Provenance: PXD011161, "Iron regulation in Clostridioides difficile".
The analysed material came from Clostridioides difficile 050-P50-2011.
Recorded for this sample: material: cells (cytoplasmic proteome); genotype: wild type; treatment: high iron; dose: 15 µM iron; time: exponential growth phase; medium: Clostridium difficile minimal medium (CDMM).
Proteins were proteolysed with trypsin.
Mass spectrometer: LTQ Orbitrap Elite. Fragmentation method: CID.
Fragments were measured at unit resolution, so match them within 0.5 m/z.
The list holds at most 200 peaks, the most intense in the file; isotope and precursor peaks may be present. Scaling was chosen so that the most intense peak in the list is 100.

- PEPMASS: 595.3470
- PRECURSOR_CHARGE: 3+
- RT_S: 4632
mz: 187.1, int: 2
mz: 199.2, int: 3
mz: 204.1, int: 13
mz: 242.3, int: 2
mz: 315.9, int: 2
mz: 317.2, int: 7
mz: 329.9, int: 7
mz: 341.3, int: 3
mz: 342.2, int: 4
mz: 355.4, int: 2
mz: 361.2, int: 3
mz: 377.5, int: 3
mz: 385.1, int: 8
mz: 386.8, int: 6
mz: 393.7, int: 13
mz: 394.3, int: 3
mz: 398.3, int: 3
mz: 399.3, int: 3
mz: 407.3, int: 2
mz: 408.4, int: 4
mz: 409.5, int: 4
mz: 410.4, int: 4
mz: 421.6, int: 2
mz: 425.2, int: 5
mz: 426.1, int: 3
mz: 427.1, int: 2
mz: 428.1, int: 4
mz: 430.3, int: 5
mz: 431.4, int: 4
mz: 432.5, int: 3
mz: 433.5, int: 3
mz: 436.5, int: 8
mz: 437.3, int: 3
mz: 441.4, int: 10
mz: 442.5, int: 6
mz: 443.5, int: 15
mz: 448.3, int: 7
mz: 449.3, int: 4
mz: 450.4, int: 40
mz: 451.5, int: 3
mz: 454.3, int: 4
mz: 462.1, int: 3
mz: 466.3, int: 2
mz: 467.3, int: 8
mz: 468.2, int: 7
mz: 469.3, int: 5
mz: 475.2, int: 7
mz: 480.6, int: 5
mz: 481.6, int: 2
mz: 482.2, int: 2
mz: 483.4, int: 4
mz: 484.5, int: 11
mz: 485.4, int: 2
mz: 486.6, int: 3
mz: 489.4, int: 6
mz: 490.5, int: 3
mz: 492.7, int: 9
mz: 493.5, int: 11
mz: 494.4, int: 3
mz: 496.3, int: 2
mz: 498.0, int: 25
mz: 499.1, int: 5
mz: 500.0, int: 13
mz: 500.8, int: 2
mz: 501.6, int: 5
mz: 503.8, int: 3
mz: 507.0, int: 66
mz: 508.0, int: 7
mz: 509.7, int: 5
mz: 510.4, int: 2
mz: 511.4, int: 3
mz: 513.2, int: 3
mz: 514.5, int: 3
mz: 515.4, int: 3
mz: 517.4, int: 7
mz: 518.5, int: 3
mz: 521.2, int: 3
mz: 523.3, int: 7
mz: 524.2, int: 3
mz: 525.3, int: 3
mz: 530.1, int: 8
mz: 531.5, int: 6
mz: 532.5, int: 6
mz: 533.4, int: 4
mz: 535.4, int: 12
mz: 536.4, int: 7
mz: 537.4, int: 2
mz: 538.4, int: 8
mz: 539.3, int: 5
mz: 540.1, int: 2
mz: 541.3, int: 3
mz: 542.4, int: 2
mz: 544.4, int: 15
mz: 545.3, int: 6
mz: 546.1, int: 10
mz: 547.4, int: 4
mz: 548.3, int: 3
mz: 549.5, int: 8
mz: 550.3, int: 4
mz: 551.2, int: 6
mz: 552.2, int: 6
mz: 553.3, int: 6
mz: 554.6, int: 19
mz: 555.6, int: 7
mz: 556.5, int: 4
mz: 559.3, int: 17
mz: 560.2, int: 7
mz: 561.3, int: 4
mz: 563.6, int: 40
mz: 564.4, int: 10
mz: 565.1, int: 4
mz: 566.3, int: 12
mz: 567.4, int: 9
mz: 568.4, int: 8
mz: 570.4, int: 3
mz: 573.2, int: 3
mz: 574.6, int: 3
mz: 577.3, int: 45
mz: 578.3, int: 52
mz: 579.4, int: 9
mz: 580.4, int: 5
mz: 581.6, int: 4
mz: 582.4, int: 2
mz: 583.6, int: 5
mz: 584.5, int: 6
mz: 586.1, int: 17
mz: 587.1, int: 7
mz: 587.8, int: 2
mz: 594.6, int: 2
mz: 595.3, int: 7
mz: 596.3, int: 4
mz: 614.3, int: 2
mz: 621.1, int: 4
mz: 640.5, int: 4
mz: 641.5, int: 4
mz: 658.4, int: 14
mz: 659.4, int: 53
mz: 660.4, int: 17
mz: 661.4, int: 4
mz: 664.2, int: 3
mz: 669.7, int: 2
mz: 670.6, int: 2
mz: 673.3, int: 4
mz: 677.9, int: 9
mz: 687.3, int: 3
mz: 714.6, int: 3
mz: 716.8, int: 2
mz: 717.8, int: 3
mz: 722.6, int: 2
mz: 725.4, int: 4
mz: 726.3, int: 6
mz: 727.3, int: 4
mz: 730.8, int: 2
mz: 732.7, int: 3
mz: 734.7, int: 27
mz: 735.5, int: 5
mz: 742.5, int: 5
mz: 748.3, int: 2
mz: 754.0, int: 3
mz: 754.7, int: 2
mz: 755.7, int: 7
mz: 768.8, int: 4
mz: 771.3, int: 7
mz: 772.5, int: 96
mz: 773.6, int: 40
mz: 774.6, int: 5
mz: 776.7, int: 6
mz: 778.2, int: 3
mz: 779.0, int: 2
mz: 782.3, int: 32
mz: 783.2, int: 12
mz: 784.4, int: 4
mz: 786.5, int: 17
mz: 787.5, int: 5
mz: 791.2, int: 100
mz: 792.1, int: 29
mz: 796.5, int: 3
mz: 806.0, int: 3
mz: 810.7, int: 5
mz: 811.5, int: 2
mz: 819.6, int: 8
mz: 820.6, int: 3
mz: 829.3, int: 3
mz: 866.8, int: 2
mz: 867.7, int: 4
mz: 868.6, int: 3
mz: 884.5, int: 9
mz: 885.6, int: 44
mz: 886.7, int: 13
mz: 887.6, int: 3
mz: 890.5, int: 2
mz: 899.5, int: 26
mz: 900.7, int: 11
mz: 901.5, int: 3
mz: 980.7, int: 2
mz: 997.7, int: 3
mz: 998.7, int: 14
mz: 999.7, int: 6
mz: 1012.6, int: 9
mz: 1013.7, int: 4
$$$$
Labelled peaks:
y2+ +GK: 204.1
y4+ +LL: 430.3
y5+ +N: 544.4
y6+ +D: 659.4
y7+ +I: 772.5
y8+ +L: 885.6
y8++: 443.5
y9+ +I: 998.7
y9++: 500.0
b5+: 559.3
b6+ +V: 658.4
b7+ +Q: 786.5
b8+ +I: 899.5
b8++: 450.4
b9+ +L: 1012.6
b9++: 507.0
b10++ +I: 563.6
b13++ +DNL: 734.7
b14++ +L: 791.2
b8-H2O++: 441.4
b9-H2O++: 498.0
b10-H2O++: 554.6
b15++ or y15-H2O++: 819.6
y5+ isotope: 545.3
b5+ isotope: 560.2
y6+ isotope: 660.4
y7+ isotope: 773.6
b7+ isotope: 787.5
y8+ isotope: 886.7
b8+ isotope: 900.7
y9+ isotope: 999.7
b9+ isotope: 1013.7
Putative IDs:
1. KNTSQVQILIDNLLGK: 99%
Mods: none
Formula: C78H138N22O25
Calculated mass: 1783.0203 Da
Bond coverage: 10 of 15
Neutral mass: 1783.019 Da
Residues whose order the peaks leave open: K1-Q5, G15-K16